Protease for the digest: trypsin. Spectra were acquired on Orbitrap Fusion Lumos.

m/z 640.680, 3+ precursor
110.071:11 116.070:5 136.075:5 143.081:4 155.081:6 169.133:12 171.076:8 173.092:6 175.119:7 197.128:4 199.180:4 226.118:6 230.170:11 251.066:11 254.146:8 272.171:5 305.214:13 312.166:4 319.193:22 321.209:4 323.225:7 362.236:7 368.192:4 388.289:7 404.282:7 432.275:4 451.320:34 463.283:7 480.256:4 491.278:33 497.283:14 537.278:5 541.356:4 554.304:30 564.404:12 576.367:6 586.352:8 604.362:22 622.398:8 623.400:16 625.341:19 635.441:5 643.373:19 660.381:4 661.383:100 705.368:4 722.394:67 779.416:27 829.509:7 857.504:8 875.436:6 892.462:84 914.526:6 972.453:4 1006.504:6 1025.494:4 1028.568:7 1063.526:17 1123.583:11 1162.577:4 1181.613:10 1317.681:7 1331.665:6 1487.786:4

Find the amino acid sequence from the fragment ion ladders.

Precursor record: m/z 640.680 | charge 3+ | neutral mass 1919.018 Da.

y-ion series, C-terminus onward, starting at 19.018 (water plus a proton):
y1 175.119: +156.101 = R
y2 272.171: +97.052 = P
y ion 497.283: +225.112 = a gap that fits P + Q (order open)
y ion 554.304: +57.021 = G
y ion 625.341: +71.037 = A
y ion 722.394: +97.053 = P
y ion 779.416: +57.022 = G
y ion 892.462: +113.046 = P(+15.99)
y ion 1006.504: +114.042 = N
y ion 1063.526: +57.022 = G
Remaining mass between the last y ion and MH+: 856.50 = unidentified residues

b-ion ladder, read starting at the N-terminus, from a single proton (1.007):
b1 362.236: +361.229 = G with the terminal +304.21
b2 491.278: +129.042 = E
b3 604.362: +113.084 = L/I
b4 661.383: +57.021 = G
b6 857.504: +196.121 = a gap that fits P + V (order open)
b7 914.526: +57.022 = G
b8 1028.568: +114.042 = N

Partial sequence: (+304.21)-GELG[gap 196.121]GNP(+15.99)GPAG[gap 225.112]PR. Leu and Ile weigh the same, so both are written L.

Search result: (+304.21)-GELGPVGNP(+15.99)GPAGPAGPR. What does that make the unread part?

196.121: PV, 196.121 by calculation
225.112: PAG, 225.111 by calculation
The peptide's calculated mass is 1919.019 Da.

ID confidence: highly likely, 90%
Peaks accounted for:
175.12: y1 +R
272.17: y2 +P
497.28: y5 +PAG
554.30: y6 +G
625.34: y7 +A
722.39: y8 +P
779.42: y9 +G
892.46: y10 +P(+15.99)
1006.50: y11 +N
1063.53: y12 +G
362.24: b1 +(+304.21)-G
491.28: b2 +E
604.36: b3 +L
661.38: b4 +G
857.50: b6 +PV
914.53: b7 +G
1028.57: b8 +N
312.17: y3-NH3
480.26: y5-NH3
537.28: y6-NH3
705.37: y8-NH3
875.44: y10-NH3
586.35: b3-H2O
643.37: b4-H2O
1181.61: b10-NH3
463.28: a2
576.37: a3
829.51: a6
143.08: internal P(+15.99)G-CO
155.08: internal GP
169.13: internal PV-CO
171.08: internal P(+15.99)G
197.13: internal PV
226.12: internal GPA
368.19: internal PVGN
305.21: cleaved tag